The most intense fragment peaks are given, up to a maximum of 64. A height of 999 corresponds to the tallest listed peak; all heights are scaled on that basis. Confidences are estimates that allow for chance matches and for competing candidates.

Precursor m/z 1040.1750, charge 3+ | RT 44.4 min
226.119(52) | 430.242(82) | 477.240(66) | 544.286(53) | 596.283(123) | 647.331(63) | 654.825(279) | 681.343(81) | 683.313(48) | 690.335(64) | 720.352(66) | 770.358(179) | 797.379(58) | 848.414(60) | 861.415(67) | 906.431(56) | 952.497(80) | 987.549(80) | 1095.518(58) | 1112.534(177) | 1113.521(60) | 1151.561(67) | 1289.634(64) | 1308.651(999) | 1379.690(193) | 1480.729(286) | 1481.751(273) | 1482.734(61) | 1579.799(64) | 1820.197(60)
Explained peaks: 430.242 is y4, 544.286 is y5, 654.825 is y12 2+, 681.343 is y6, 770.358 is b12 2+, 861.415 is b14-H2O 2+, 952.497 is y9, 1095.518 is y10-NH3, 1112.534 is y10, 1308.651 is y12, 1379.690 is y13, 1480.729 is y14, 1579.799 is y15
Call: C[Carbamidomethyl]SNSKKVWYEWAVTAPVC[Carbamidomethyl]SAIHNPTGR (prob. 90%)
Modified residues: carbamidomethylation on C1 and carbamidomethylation on C18 | Molecular formula: C137H208N40O40S2 | Mass error: +3.8 ppm | Share of listed intensity explained: 66% | Cleavages seen: 9 of 26 | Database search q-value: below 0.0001 | Source protein: Protein arginine N-methyltransferase 5 (PRMT5, O14744) | Precursor neutral mass: 3117.503 Da | Residues the ladder does not order: C1-A12, P16-V17, S19-I21, P24-R27

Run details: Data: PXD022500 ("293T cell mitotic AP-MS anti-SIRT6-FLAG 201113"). The sample comes from Homo sapiens. Sample conditions: strain: HEK293T; material: cells; treatment: paclitaxel (mitotic arrest); time: mitosis; medium: DMEM with 10% fetal bovine serum; extract: anti-FLAG immunoprecipitation, in-gel digest. enzyme=trypsin. The measurements used Q Exactive HF as the mass spectrometer and HCD for fragmentation.